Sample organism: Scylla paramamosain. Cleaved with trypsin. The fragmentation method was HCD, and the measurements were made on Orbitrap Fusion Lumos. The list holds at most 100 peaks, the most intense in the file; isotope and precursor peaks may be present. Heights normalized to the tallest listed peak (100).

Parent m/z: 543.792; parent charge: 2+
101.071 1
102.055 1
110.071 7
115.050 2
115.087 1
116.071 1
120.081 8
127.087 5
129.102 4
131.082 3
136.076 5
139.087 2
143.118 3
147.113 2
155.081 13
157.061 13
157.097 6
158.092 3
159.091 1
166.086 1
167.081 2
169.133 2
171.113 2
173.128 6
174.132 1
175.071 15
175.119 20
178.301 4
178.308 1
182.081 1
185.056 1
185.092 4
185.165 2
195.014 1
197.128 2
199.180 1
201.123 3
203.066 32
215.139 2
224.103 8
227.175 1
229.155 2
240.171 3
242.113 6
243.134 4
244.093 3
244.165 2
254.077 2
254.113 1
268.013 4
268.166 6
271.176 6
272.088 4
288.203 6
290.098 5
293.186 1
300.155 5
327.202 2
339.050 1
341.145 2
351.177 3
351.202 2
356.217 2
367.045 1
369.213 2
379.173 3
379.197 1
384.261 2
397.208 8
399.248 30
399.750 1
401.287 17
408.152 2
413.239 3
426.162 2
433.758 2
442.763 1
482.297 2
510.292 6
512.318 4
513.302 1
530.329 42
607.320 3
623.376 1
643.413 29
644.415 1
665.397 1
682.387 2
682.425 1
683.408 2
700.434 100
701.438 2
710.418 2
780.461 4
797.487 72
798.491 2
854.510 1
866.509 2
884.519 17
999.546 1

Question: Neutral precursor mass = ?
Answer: Result 1085.569 Da; calc: (m/z − 1.00728) × 2.

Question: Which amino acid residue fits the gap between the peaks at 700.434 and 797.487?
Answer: The spacing of 97.053 matches proline (P), whose residue mass is 97.053.

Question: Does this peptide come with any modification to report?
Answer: No, there is none to report.

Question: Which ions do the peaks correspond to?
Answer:
175.119: y1
288.203: y2
401.287: y3
530.329: y4
643.413: y5
700.434: y6
797.487: y7
399.248: y7++
884.519: y8
442.763: y8++
999.546: y9
203.066: b2
290.098: b3
158.092: y1-NH3
271.176: y2-NH3
384.261: y3-NH3
512.318: y4-H2O
513.302: y4-NH3
682.425: y6-H2O
683.408: y6-NH3
780.461: y7-NH3
866.509: y8-H2O
433.758: y8-H2O++
185.056: b2-H2O
272.088: b3-H2O
426.162: b5-H2O
175.071: a2
127.087: int PG-CO
143.118: int GI-CO
155.081: int PG
157.097: int SP-CO
167.081: int SP-H2O
171.113: int GI
185.092: int SP
199.180: int II-CO
215.139: int IE-CO
224.103: int SPG-H2O
227.175: int II
242.113: int SPG
243.134: int IE
268.166: int PGI
300.155: int GIE
356.217: int IEI
397.208: int PGIE
413.239: int GIEI
510.292: int PGIEI
623.376: int PGIEII
102.055: E immonium
399.750: y7++ iso1
644.415: y5 iso1
701.438: y6 iso1
798.491: y7 iso1

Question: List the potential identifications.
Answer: SDSPGIEIIR
Assignment confidence: firm
Lower-ranked matches: none found

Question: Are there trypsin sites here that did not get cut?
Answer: There are none.

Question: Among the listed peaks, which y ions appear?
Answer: y1, y2, y3, y4, y5, y6, y7, y8 and y9.